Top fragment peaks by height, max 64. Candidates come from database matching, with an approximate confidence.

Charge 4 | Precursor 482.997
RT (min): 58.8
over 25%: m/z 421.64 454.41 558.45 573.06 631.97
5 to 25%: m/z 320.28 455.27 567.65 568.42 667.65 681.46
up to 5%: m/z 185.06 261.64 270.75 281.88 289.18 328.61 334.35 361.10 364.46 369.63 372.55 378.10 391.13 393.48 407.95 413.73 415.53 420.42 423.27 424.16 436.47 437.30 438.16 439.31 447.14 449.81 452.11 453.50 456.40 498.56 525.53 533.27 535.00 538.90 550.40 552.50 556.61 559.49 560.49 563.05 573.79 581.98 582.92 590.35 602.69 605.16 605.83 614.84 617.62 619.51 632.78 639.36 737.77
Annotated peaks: 289.18 y2, 558.45 y8++, 631.97 y9++, 421.64 y9+++, 681.46 y10++, 573.06 y13+++, 568.42 b5, 667.65 b6, 437.30 b4-H2O
Likeliest peptide: DPNKLVFC[+57.0215]EVFKYNR, high, 99%
Formula: C88H133N23O24S; Calculated monoisotopic mass: 1927.9615 Da; Matched intensity: 54%; Measured neutral mass: 1927.959 Da; Order not shown by the fragments: D1-P2, N3-L5, C8-Y13, N14-R15

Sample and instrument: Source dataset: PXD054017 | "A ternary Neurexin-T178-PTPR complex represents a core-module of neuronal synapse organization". Species in the dataset: Mus musculus and Rattus norvegicus. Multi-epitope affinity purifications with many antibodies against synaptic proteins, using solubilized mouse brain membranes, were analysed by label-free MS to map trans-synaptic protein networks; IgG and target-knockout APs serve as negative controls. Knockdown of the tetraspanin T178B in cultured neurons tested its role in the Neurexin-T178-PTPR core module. Sample details: material: brain membrane fraction; treatment: affinity purification with anti-GRM4; method: Orbitrap Elite, CID top10. The peptides come from proteins digested with trypsin. The experiment used CID for fragmentation. MS2 resolution: low (0.5 m/z tolerance).